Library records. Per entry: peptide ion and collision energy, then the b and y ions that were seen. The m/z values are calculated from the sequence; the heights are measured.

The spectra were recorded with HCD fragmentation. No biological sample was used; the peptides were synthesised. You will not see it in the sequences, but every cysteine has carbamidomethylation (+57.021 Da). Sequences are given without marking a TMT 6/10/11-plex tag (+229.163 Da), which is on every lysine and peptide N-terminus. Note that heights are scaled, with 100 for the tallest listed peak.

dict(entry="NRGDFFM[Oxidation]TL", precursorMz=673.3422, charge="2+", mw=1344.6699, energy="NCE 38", MZ=np.array([132.102, 233.150, 336.685, 344.213, 380.185, 410.219, 483.753, 500.314, 557.271, 607.795, 672.363, 819.431, 966.500, 1113.535]), height=np.array([9, 34, 100, 4, 2, 27, 57, 4, 28, 6, 23, 10, 17, 3]), ann=["y1", "y2", "b4(2+)", "b1", "y3", "b5(2+)", "b6(2+)", "b2", "b7(2+)", "b8(2+)", "b4", "b5", "b6", "b7"])

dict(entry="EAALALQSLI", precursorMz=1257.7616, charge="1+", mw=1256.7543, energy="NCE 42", MZ=np.array([359.213, 430.250, 501.287, 614.371, 685.408, 798.492, 926.551]), height=np.array([44, 66, 100, 60, 37, 5, 2]), ann=["b1", "b2", "b3", "b4", "b5", "b6", "b7"])

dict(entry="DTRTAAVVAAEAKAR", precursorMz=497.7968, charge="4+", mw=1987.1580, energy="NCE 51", MZ=np.array([175.119, 246.156, 301.677, 337.729, 345.197, 352.200, 387.719, 402.250, 423.238, 429.264, 437.769, 446.245, 472.772, 473.288, 522.306, 522.822, 548.663, 557.825, 572.356, 593.343, 603.414, 607.875, 657.864, 674.451, 693.383, 693.917, 774.431, 803.494, 845.468, 874.531, 944.536, 945.568, 1043.605, 1044.636]), height=np.array([77, 11, 17, 19, 100, 7, 24, 6, 57, 3, 8, 13, 58, 53, 34, 30, 6, 31, 21, 8, 2, 5, 7, 8, 2, 2, 4, 5, 7, 7, 9, 12, 2, 7]), ann=["y1", "y2", "b3(2+)", "y4(2+)", "b1", "b4(2+)", "b5(2+)", "y5(2+)", "b6(2+)", "y11(3+)", "y6(2+)", "b2", "b7(2+)", "y7(2+)", "b8(2+)", "y8(2+)", "y14(3+)", "b9(2+)", "y9(2+)", "b10(2+)", "y3", "y10(2+)", "b11(2+)", "y4", "b12(2+)", "y12(2+)", "b5", "y5", "b6", "y6", "b7", "y7", "b8", "y8"])

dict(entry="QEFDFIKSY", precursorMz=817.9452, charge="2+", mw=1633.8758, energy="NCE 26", MZ=np.array([358.229, 487.271, 626.371, 634.340, 683.892, 727.408, 739.455, 749.367, 886.524, 896.435, 1001.551, 1009.519, 1148.619, 1277.661]), height=np.array([24, 36, 29, 14, 78, 49, 8, 100, 100, 20, 19, 29, 37, 37]), ann=["b1", "b2", "y3", "b3", "b7(2+)", "b8(2+)", "y4", "b4", "y5", "b5", "y6", "b6", "y7", "y8"])

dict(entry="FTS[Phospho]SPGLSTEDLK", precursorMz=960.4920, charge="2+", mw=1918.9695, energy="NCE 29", MZ=np.array([376.276, 377.239, 478.286, 489.360, 546.311, 594.837, 604.387, 645.285, 732.317, 733.429, 829.369, 834.477, 921.509, 999.475, 1034.593, 1091.615, 1188.667, 1275.699, 1431.624, 1442.698, 1544.708]), height=np.array([44, 38, 27, 100, 2, 4, 17, 2, 6, 7, 3, 13, 28, 6, 4, 10, 46, 29, 8, 3, 4]), ann=["y1", "b1", "b2", "y2", "y8(2+)", "y9(2+)", "y3", "b3", "b4", "y4", "b5", "y5", "y6", "b7", "y7", "y8", "y9", "y10", "b11", "y11", "b12"])

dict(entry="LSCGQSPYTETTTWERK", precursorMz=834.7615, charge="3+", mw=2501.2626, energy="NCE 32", MZ=np.array([266.692, 331.213, 343.254, 376.276, 424.253, 430.286, 474.777, 525.301, 532.377, 575.825, 590.317, 640.346, 647.338, 661.419, 690.870, 772.401, 775.397, 820.928, 847.499, 862.429, 864.444, 928.473, 948.546, 956.984, 959.482, 1036.999, 1049.594, 1064.004, 1080.515, 1122.545, 1150.642, 1223.593, 1279.684, 1352.635, 1380.732, 1453.683, 1543.795, 1554.731, 1640.848, 1727.880, 1912.960, 1970.900]), height=np.array([23, 4, 72, 71, 4, 39, 5, 3, 22, 23, 40, 4, 40, 7, 6, 5, 88, 28, 11, 100, 24, 2, 14, 7, 3, 5, 13, 3, 13, 17, 23, 8, 16, 9, 20, 2, 11, 3, 29, 9, 3, 2]), ann=["y2(2+)", "y3(2+)", "b1", "y1", "y4(2+)", "b2", "y5(2+)", "y6(2+)", "y2", "y7(2+)", "b3", "y8(2+)", "b4", "y3", "y9(2+)", "y10(2+)", "b5", "y11(2+)", "y4", "b6", "y12(2+)", "y13(2+)", "y5", "y14(2+)", "b7", "y15(2+)", "y6", "b16(2+)", "y16(2+)", "b8", "y7", "b9", "y8", "b10", "y9", "b11", "y10", "b12", "y11", "y12", "y14", "b15"])

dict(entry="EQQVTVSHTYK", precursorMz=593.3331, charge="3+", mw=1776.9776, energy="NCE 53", MZ=np.array([359.213, 376.276, 487.271, 539.339, 615.330, 640.387, 714.398, 777.446, 815.446, 864.478, 914.514]), height=np.array([63, 37, 79, 31, 100, 20, 27, 1, 16, 3, 2]), ann=["b1", "y1", "b2", "y2", "b3", "y3", "b4", "y4", "b5", "y5", "b6"])

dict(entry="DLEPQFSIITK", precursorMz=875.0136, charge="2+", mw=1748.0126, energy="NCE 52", MZ=np.array([345.197, 376.276, 458.281, 477.323, 587.324, 590.407, 684.377, 812.435]), height=np.array([100, 8, 15, 6, 15, 2, 2, 2]), ann=["b1", "y1", "b2", "y2", "b3", "y3", "b4", "b5"])

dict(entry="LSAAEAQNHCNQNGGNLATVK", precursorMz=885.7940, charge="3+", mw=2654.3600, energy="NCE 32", MZ=np.array([343.254, 376.276, 430.286, 475.344, 501.323, 572.361, 576.304, 576.392, 647.429, 656.319, 701.403, 713.341, 752.891, 760.513, 772.440, 777.370, 821.420, 834.391, 862.902, 878.442, 891.413, 900.499, 931.577, 942.471, 948.434, 977.989, 988.599, 1004.976, 1014.542, 1040.495, 1042.511, 1078.029, 1091.019, 1102.642, 1140.553, 1151.601, 1157.064, 1230.700, 1344.743, 1425.674, 1504.774]), height=np.array([29, 100, 15, 41, 17, 20, 39, 70, 83, 39, 54, 44, 1, 34, 32, 46, 27, 37, 18, 10, 14, 41, 21, 3, 32, 6, 49, 20, 66, 10, 3, 4, 4, 41, 5, 19, 5, 13, 23, 3, 15]), ann=["b1", "y1", "b2", "y2", "b3", "b4", "b9(2+)", "y3", "y4", "b10(2+)", "b5", "b11(2+)", "y12(2+)", "y5", "b6", "b12(2+)", "y13(2+)", "b13(2+)", "b14(2+)", "y14(2+)", "b15(2+)", "b7", "y7", "y15(2+)", "b16(2+)", "y16(2+)", "y8", "b17(2+)", "b8", "b18(2+)", "y17(2+)", "y18(2+)", "b19(2+)", "y9", "b20(2+)", "b9", "y20(2+)", "y10", "y11", "b11", "y12"])

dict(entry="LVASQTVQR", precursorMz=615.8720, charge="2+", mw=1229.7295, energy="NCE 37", MZ=np.array([175.119, 303.178, 343.254, 402.246, 442.323, 503.294, 513.360, 600.392, 631.352, 718.384, 728.450, 789.421, 829.498, 888.490, 928.567, 1056.625]), height=np.array([84, 13, 95, 10, 60, 11, 62, 43, 9, 28, 61, 66, 68, 100, 18, 20]), ann=["y1", "y2", "b1", "y3", "b2", "y4", "b3", "b4", "y5", "y6", "b5", "y7", "b6", "y8", "b7", "b8"])

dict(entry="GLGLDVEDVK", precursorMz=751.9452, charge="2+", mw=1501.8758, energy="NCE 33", MZ=np.array([287.192, 376.276, 400.276, 457.297, 475.344, 570.381, 590.371, 685.408, 719.414, 784.477, 818.482, 913.519, 933.509, 1028.546, 1046.593, 1103.615, 1127.615, 1216.699]), height=np.array([18, 39, 24, 15, 100, 13, 15, 56, 11, 9, 28, 7, 7, 33, 2, 7, 5, 2]), ann=["b1", "y1", "b2", "b3", "y2", "b4", "y3", "b5", "y4", "b6", "y5", "b7", "y6", "b8", "y7", "y8", "b9", "y9"])

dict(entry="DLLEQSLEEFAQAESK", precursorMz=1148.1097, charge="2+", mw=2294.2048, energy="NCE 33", MZ=np.array([345.197, 376.276, 458.281, 463.308, 571.365, 592.350, 663.387, 700.408, 791.446, 828.466, 862.483, 915.498, 1009.552, 1028.583, 1138.594, 1157.625, 1267.637, 1286.668, 1380.721, 1433.736, 1467.753, 1504.773, 1595.811, 1632.832, 1703.869, 1724.854, 1832.911, 1837.938, 1951.022]), height=np.array([100, 51, 93, 98, 87, 48, 62, 94, 36, 60, 43, 43, 36, 22, 29, 36, 26, 31, 14, 16, 22, 12, 11, 7, 4, 11, 4, 5, 3]), ann=["b1", "y1", "b2", "y2", "b3", "y3", "y4", "b4", "y5", "b5", "y6", "b6", "y7", "b7", "y8", "b8", "y9", "b9", "y10", "b10", "y11", "b11", "y12", "b12", "b13", "y13", "b14", "y14", "y15"])

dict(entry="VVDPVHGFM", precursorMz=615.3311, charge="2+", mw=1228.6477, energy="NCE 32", MZ=np.array([150.058, 297.127, 329.239, 428.307, 438.761, 467.271, 491.207, 540.806, 543.334, 640.387, 687.328, 739.455, 876.514, 901.424]), height=np.array([2, 1, 5, 4, 31, 60, 27, 12, 70, 15, 15, 100, 5, 1]), ann=["y1", "y2", "b1", "b2", "b6(2+)", "b7(2+)", "y4", "b8(2+)", "b3", "b4", "y6", "b5", "b6", "y8"])